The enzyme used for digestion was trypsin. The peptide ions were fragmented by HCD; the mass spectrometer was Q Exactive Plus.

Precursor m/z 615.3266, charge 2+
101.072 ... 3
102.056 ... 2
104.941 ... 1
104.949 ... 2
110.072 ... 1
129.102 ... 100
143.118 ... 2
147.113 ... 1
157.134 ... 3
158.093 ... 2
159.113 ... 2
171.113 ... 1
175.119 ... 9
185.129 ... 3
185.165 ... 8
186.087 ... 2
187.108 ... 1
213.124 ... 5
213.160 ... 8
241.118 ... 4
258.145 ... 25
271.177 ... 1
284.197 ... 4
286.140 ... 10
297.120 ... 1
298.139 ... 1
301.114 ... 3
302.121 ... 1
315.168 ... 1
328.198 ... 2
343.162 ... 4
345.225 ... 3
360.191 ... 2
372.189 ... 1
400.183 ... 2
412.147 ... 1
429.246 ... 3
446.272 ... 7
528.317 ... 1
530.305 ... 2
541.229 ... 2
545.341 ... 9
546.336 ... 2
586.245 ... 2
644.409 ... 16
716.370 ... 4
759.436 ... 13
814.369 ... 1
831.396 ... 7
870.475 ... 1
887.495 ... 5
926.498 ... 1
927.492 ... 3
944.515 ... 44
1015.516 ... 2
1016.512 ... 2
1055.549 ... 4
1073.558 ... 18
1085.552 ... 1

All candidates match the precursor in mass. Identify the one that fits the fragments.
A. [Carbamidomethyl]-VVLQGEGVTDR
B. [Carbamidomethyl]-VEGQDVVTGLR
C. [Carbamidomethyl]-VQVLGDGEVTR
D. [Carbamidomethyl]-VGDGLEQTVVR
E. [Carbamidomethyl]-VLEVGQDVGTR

The peptide is [Carbamidomethyl]-VEGQDVVTGLR (B). Matched b and y ions per candidate: 3 for A, 12 for B, 3 for C, 3 for D and 3 for E.

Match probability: 85%
Assignments:
129.102 a1
944.515 y9
258.145 a2
1073.558 y10
644.409 y6
759.436 y7
286.140 b2
175.119 y1
545.341 y5
446.272 y4
887.495 y8
343.162 b3
927.492 y9-NH3
345.225 y3
429.246 y4-NH3
301.114 internal-GQD
101.072 immonium Q
158.093 y1-NH3
400.183 internal-GQDV
586.245 b5
186.087 internal-GQ
328.198 y3-NH3
102.056 immonium E
143.118 internal-GL-CO
870.475 y8-NH3
528.317 y5-NH3
926.498 y9-H2O
315.168 a3
171.113 internal-GL
271.177 y2-NH3